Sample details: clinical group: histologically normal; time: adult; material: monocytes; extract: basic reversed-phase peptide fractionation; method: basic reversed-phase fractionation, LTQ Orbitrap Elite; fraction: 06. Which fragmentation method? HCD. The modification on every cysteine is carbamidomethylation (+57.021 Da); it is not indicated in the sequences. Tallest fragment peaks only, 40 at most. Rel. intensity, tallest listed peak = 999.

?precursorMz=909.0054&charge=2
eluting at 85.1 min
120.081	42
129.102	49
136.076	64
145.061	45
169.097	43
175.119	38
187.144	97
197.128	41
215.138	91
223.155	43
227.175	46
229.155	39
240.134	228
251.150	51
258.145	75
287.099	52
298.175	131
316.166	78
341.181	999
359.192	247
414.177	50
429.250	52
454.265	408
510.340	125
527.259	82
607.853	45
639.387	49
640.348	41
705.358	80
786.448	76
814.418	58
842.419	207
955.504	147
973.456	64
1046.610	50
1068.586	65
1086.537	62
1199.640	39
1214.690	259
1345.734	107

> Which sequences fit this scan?
- [Carbamyl]-TITIMPAFIFEHIIK (confidence 99%)

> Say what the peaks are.
120.081: Imm-F
129.102: y1-H2O
145.061: b1
169.097: internal-PA
187.144: internal-IT-CO
197.128: internal-IT-H2O
215.138: internal-IT
223.155: internal-HI-CO
227.175: internal-II
240.134: b2-H2O
251.150: internal-HI
258.145: b2
316.166: internal-PAF
341.181: b3-H2O
359.192: b3
414.177: internal-FEH
429.250: internal-PAFI
454.265: b4-H2O
510.340: y4
527.259: internal-IFEH
607.853: y10^2
639.387: y5
705.358: internal-PAFIFE
786.448: y6
1046.610: y8
1214.690: y10
1345.734: y11

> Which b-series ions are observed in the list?
b1, b2 and b3.